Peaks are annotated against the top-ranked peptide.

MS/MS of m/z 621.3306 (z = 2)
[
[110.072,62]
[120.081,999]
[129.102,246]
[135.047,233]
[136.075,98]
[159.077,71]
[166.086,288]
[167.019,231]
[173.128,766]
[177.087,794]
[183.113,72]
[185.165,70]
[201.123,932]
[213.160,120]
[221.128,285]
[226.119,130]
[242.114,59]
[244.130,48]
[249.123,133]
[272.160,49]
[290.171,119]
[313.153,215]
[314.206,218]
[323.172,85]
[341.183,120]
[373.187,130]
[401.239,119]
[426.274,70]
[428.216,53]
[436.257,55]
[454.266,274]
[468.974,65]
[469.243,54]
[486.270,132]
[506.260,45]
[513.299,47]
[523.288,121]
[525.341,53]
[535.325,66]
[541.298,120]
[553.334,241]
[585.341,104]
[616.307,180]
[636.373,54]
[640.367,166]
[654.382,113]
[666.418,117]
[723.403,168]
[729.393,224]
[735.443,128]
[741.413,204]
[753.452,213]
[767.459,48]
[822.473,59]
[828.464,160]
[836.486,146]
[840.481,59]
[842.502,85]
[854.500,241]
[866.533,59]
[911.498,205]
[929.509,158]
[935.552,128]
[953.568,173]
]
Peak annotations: y1 +F (166.086) | y2 +F (313.153) | b2 +KD (244.130) | b3 +P (341.183) | b4 +Q (469.243) | b5 +F (616.307) | b6 +L (729.393) | b7 +V (828.464) | b8 +T (929.509) | b2-H2O (226.119) | b3-H2O (323.172) | b8-H2O (911.498) | int. LVT (314.206) | int. PQF (373.187) | int. PQFL (486.270) | int. PQFLV (585.341) | F immonium (120.081)
Candidate: KDPQFLVTFF [near certain, 99%]
Modified residues: none | Calculated mass: 1240.6492 Da | Precursor error: -2.1 ppm | Matched intensity: 31% | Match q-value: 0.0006 | Organism: Homo sapiens | Precursor neutral mass: 1240.647 Da

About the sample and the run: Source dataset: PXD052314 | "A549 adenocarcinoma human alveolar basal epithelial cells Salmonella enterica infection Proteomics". Organisms in this study: Escherichia coli and Homo sapiens. Recorded for this sample: strain: A549; material: cells. Peptides analyzed as is, no protease digest. Instrument: Orbitrap Exploris 480 (fragmentation by HCD).